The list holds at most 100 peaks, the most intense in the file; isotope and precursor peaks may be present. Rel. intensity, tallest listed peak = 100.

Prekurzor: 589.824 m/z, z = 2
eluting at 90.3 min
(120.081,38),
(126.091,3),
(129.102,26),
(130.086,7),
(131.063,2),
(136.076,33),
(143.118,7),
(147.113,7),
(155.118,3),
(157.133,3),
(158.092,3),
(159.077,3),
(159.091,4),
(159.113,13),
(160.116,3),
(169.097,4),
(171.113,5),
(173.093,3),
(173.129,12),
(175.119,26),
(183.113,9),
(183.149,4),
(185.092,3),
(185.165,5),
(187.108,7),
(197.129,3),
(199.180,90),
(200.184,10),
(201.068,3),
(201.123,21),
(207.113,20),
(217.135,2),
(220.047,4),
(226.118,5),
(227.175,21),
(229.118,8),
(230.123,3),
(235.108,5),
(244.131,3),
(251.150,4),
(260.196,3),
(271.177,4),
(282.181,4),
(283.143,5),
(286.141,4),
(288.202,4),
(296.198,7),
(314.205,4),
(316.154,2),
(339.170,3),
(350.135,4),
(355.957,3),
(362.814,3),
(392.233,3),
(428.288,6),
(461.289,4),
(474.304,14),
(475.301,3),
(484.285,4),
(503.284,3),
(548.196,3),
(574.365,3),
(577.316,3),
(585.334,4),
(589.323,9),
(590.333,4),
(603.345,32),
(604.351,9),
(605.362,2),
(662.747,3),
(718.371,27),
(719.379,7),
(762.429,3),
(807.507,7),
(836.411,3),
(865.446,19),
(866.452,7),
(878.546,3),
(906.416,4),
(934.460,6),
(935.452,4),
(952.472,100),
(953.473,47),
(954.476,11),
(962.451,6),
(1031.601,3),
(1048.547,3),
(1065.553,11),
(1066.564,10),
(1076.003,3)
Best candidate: LLSFDESVLR
Chance of being right: 99%
Modified residues: none; Chemical formula: C53H87N13O17; Monoisotopic mass: 1177.6343 Da; Backbone bonds with an ion: 8 of 9; Neutral mass: 1177.633 Da; Residues the ladder does not order: S7-V8
Peak annotations:
  952.472 y8
  199.180 a2
  953.473 y8 isotope
  120.081 F immonium
  603.345 y5
  718.371 y6
  175.119 y1
  227.175 b2
  201.123 int(LS)
  207.113 int(SF-CO)
  865.446 y7
  474.304 y4
  159.113 int(SV-CO)
  173.129 int(LS-CO)
  954.476 y8 2nd isotope
  1065.553 y9
  200.184 a2 isotope
  1066.564 y9 isotope
  183.113 int(LS-H2O)
  604.351 y5 isotope
  719.379 y6 isotope
  187.108 int(SV)
  296.198 b3-H2O
  866.452 y7 isotope
  934.460 y8-H2O
  235.108 int(SF)
  271.177 y2-NH3
  288.202 y2
  314.205 b3
  169.097 int(SV-H2O)
  585.334 y5-H2O
  935.452 y8-NH3
  350.135 int(SFD)
  158.092 y1-NH3
  160.116 int(SV-CO) isotope

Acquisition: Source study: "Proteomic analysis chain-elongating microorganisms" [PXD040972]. Recorded for this sample: organism: Clostridium kluyveri-dominated enrichment culture; material: cell pellet; medium: mineral medium. enzyme=trypsin. Fragmentation was carried out by HCD, with Q Exactive as the instrument.